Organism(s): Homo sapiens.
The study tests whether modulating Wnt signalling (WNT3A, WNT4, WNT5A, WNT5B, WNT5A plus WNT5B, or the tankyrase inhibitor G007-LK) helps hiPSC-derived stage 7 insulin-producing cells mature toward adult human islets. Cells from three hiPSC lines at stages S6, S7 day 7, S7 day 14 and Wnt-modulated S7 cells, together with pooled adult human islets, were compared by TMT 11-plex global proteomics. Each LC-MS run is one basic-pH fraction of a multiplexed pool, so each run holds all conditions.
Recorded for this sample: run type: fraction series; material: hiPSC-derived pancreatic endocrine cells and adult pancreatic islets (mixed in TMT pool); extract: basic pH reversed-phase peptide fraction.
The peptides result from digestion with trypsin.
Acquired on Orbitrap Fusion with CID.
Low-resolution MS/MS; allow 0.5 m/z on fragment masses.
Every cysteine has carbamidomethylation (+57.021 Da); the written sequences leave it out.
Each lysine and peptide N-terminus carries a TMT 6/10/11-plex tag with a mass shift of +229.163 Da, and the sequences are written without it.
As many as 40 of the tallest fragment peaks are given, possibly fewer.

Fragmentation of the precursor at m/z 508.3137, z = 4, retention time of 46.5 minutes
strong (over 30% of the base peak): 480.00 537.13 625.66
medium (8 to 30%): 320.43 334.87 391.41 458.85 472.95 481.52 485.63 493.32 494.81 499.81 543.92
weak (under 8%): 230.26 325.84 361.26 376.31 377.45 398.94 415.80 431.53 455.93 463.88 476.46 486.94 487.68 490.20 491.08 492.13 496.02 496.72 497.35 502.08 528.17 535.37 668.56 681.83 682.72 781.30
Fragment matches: 480.00 [y4^2], 537.13 [b7^2], 625.66 [y6^2], 391.41 [b5^2], 543.92 [y5^2], 472.95 [b6^2], 334.87 [b4^2], 376.31 [y1], 668.56 [b4]
Best hit: THSLLYQPQKK (firm, 99%)
Modified residues: only the fixed ones
Molecular formula: C85[13C]12H159N20[15N]3O23
Mass error: -1.8 ppm
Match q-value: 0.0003
Organism: Homo sapiens
Measured neutral mass: 2029.226 Da